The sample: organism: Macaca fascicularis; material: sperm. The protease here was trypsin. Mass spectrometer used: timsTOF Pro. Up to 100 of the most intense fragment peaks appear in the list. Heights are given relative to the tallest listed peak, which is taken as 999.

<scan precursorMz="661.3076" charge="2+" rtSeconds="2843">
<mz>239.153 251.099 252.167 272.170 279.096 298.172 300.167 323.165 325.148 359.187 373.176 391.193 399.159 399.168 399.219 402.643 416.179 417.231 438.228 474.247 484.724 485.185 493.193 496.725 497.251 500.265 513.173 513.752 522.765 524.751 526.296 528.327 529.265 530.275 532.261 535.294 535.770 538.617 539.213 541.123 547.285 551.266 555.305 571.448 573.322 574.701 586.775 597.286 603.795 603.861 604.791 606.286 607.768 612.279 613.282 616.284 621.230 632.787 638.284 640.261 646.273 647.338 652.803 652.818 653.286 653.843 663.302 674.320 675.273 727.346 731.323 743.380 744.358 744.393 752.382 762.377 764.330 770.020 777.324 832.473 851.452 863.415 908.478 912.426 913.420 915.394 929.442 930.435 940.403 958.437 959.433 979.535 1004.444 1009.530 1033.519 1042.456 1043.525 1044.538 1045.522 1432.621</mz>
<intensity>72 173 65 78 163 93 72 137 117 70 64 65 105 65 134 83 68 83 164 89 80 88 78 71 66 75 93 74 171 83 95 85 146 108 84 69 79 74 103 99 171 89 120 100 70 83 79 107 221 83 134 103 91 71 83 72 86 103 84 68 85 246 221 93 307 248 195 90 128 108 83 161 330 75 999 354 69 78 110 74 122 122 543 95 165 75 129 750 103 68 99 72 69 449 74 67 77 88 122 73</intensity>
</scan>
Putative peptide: DYIWNTLN(-nh3)SGR
Match confidence: 60%
Lower-ranked matches: DYIWN(-nh3)TLNSGR (confidence 10%); something unlisted (confidence 30%)
Same sequence; the site is what is uncertain.
Explained peaks, assuming the first:
a2: 251.099
b2: 279.096
y4-17: 399.159
y9-17^2: 513.752
y5: 529.265
y10^2: 603.795
b5-17: 675.273
y7: 744.358
y8-18: 912.426
y8: 930.435
y9: 1043.525
y9 isotope: 1044.538